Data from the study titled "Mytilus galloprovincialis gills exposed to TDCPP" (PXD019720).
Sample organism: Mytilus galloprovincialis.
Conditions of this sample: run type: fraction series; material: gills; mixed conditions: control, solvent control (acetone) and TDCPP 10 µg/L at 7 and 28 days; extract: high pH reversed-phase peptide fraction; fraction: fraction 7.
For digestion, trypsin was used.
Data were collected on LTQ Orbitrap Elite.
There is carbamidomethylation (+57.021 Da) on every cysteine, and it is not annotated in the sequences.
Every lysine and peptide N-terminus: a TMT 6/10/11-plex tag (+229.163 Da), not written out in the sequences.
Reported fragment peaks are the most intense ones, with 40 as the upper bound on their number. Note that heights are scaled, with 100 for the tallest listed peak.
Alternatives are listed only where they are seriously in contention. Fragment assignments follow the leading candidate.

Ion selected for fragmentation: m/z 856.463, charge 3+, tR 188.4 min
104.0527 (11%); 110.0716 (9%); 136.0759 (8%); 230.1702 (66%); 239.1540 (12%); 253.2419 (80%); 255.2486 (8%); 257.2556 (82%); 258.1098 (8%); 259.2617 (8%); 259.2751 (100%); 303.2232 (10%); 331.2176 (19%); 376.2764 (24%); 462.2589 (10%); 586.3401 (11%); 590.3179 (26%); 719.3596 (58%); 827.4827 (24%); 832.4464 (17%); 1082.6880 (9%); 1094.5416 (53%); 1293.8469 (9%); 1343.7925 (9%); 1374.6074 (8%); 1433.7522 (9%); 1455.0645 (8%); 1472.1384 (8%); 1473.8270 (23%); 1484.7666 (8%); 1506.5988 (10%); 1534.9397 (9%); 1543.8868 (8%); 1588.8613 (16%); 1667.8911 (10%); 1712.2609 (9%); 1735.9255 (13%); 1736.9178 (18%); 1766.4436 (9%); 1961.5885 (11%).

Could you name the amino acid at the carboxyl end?
K (lysine).

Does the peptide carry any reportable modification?
Modifications to report: none.

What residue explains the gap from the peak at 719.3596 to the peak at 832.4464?
The residue mass of leucine or isoleucine (L/I) is 113.0841, which matches the gap of 113.0868.

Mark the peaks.
230.17 whole tag, 719.36 b4+, 1094.54 b7+, 590.32 b3+, 376.28 y1+, 1473.83 y10+, 331.22 b1+, 1736.92 y12+ isotope, 832.45 b5+, 1588.86 y11+, 1735.93 y12+, 104.05 imm M, 303.22 a1+, 462.26 b2+, 1082.69 y7-NH3+

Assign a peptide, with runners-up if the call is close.
TMQEIFDMENNINLLRK
Confidence: 99%
Other contenders: n/a